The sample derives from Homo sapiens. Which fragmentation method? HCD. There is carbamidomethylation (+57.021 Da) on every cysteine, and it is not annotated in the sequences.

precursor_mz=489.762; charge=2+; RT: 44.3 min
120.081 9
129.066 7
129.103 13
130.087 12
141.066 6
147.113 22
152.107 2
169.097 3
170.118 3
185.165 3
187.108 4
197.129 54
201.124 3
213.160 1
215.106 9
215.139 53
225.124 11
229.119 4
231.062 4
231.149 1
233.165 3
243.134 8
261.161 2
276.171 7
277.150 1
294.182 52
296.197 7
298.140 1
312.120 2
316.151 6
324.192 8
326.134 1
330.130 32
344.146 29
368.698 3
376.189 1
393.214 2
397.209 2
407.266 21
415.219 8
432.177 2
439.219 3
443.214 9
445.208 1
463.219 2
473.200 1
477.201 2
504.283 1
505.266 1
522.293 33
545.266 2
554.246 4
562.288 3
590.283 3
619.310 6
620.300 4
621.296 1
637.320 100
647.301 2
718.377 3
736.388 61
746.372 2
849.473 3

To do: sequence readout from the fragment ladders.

The neutral mass is 977.509 Da for the 2+ precursor at m/z 489.762.

In the y series, reading runs from the C-terminus and begins at water plus a proton (19.018):
y1 147.113: +128.095 = K
y2 294.182: +147.069 = F
y3 407.266: +113.084 = L/I
y4 522.293: +115.027 = D
y5 637.320: +115.027 = D
y6 736.388: +99.068 = V
y7 849.473: +113.085 = L/I
Last y ion to MH+: 129.04 = E

The sequence assigned to this spectrum is ELVDDLFK, and its computed mass is 977.507 Da. The ladders do not distinguish L from I.

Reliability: 0.99
Ions assigned: immonium F = 120.08, y_1-H2O = 129.10, y_1-NH3 = 130.09, y_1 = 147.11, internal-LV-CO = 185.17, internal-DL-CO = 201.12, internal-LV = 213.16, a_2 = 215.14, b_2-H2O = 225.12, internal-DL = 229.12, internal-DD = 231.06, internal-LF-CO = 233.17, b_2 = 243.13, internal-LF = 261.16, y_2-H2O = 276.17, y_2 = 294.18, b_3-H2O = 324.19, internal-VDD = 330.13, internal-DDL = 344.15, y_6(2+) = 368.70, internal-DLF = 376.19, y_3 = 407.27, b_4-H2O = 439.22, internal-LVDD = 443.21, y_4-H2O = 504.28, y_4-NH3 = 505.27, y_4 = 522.29, b_5-H2O = 554.25, y_5-H2O = 619.31, y_5 = 637.32, y_6-H2O = 718.38, y_6 = 736.39, y_7 = 849.47